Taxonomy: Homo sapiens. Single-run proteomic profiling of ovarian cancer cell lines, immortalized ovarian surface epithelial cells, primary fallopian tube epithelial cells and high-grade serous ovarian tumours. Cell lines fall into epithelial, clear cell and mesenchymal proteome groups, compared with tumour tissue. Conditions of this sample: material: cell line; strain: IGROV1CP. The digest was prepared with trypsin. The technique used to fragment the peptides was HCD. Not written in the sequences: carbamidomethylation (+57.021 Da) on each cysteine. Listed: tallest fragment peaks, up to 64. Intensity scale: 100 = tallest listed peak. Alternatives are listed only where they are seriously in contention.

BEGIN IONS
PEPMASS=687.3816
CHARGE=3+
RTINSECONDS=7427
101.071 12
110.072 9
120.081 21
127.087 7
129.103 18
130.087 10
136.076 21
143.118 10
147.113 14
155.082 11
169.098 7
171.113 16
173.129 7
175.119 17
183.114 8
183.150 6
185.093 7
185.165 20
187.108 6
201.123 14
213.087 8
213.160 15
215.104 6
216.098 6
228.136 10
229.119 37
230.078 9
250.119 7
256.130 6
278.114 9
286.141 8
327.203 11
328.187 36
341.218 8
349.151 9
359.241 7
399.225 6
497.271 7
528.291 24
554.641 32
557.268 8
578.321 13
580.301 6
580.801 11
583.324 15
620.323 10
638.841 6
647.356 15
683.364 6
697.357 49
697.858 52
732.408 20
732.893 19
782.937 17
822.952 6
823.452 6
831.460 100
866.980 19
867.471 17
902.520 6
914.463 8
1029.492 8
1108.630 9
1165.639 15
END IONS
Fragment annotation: y_1 +R (175.119); y_5 (528.291); y_11 (1108.630); y_12 +G (1165.639); y_12++ (583.324); y_13++ +Q (647.356); y_15++ +GL (732.408); y_16++ +T (782.937); y_17++ +P (831.460); y_18++ +A (866.980); y_18+++ (578.321); b_2 +LD (229.119); b_3 +V (328.187); b_4 +A (399.225); y_13-NH3++ (638.841); y_17-NH3++ (822.952); a_2 (201.123); int GGL (228.136); int PTG (256.130); int DVA (286.141); int PTGLQ (497.271); immonium Q (101.071); y_17-NH3++ isotope (823.452)
ID: LDVAPTGLQGPQGGLKPQGAR
Estimated probability: 0.99
Could also be: none close
Mods: none
Precursor error: +2.7 ppm
Share of listed intensity explained: 44%
Cleavages seen: 10 of 20
Protein's organism: Homo sapiens
Neutral mass: 2059.123 Da
Order not shown by the fragments: L1-D2, G7-L8, P11-K16, P17-A20